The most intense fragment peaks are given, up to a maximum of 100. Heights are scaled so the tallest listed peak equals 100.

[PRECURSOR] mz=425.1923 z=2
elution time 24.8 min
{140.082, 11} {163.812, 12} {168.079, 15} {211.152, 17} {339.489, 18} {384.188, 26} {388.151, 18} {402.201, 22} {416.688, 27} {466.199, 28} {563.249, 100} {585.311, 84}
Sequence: QGTPGM[Oxidation]DK (confidence 90%)
Mods: oxidation on M6
Calculated monoisotopic mass: 848.3698 Da
Mass error: +0.3 ppm
Matched intensity: 51%
Bond coverage: 2 of 7
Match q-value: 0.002
Stretches of unproven order: Q1-T3, G5-K8
Identified fragments:
168.079  b2-H2O
384.188  b4
402.201  y4-CH4SO
466.199  y4
563.249  y5

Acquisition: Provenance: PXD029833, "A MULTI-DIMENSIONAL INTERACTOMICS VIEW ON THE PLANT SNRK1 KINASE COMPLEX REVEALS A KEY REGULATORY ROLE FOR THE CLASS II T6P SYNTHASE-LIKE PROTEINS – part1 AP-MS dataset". The sample originates from Arabidopsis thaliana. Proteolytic enzyme: trypsin.